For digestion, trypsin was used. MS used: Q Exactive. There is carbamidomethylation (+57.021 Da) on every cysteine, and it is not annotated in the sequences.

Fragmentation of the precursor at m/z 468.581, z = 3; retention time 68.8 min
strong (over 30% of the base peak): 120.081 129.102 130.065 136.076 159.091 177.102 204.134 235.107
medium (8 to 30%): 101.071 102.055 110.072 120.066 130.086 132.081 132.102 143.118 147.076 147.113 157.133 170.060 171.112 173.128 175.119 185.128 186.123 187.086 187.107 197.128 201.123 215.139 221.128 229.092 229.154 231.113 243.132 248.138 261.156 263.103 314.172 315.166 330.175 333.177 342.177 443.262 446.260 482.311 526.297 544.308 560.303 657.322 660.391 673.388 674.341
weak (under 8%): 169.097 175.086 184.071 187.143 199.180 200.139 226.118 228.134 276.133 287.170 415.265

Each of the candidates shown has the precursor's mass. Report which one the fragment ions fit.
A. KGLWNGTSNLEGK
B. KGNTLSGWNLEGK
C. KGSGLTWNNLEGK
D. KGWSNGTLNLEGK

The answer is C. The number of matched b and y ions is 6 for A, 6 for B, 10 for C and 7 for D.

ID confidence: firm, 99%
Labelled peaks:
| m/z | ion |
|---|---|
| 159.091 | W immonium |
| 129.102 | y1-H2O |
| 204.134 | y2 |
| 147.113 | y1 |
| 315.166 | y3-H2O |
| 560.303 | y5 |
| 443.262 | b5 |
| 186.123 | b2 |
| 130.086 | y1-NH3 |
| 544.308 | b6 |
| 333.177 | y3 |
| 102.055 | E immonium |
| 674.341 | y6 |
| 526.297 | b6-H2O |
| 330.175 | b4 |
| 657.322 | y6-NH3 |
| 446.260 | y4 |
| 342.177 | internal-NNL |
| 187.107 | y2-NH3 |
| 415.265 | a5 |
| 169.097 | b2-NH3 |